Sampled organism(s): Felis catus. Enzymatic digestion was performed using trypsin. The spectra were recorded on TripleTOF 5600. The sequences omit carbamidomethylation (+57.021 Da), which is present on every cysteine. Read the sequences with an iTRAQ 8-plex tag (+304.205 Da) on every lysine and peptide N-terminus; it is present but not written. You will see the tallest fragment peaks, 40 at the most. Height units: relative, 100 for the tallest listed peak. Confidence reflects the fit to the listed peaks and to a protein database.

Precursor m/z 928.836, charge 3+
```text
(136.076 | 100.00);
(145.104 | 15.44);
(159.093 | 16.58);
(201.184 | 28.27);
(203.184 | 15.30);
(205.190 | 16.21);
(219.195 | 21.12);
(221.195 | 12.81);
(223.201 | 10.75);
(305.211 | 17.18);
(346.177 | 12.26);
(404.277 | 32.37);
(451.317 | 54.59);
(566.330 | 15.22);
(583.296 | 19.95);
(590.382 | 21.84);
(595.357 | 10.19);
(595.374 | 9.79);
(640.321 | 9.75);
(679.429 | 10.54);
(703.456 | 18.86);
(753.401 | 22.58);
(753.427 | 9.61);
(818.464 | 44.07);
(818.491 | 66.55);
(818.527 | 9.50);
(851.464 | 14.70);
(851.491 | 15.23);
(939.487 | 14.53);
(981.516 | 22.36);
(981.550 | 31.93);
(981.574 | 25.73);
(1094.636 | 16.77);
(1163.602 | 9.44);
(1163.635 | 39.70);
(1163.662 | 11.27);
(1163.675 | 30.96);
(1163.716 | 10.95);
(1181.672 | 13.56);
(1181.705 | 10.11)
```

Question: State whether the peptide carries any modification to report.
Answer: No, none to report.

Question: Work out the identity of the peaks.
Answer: y1 +K 451.317; y3 +LD 679.429; y5 +GD 851.491; b1 +V 404.277; b3 +SV 590.382; b4 +L 703.456; b5 +D 818.491; b6 +Y 981.550; b7 +L 1094.636; b8 +S 1181.672; b8-H2O 1163.662; immonium Y 136.076; tag ion 305.211

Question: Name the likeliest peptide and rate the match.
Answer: VSVLDYLSYAVYQQGDLDK
Match confidence: near certain

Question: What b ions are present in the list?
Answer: b1, b3, b4, b5, b6, b7 and b8.

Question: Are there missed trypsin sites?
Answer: Count: 0.

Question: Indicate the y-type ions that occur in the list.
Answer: y1, y3 and y5.

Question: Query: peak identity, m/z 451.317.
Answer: What appears at m/z 451.317 is y1, namely the last residue (K), charge 1+.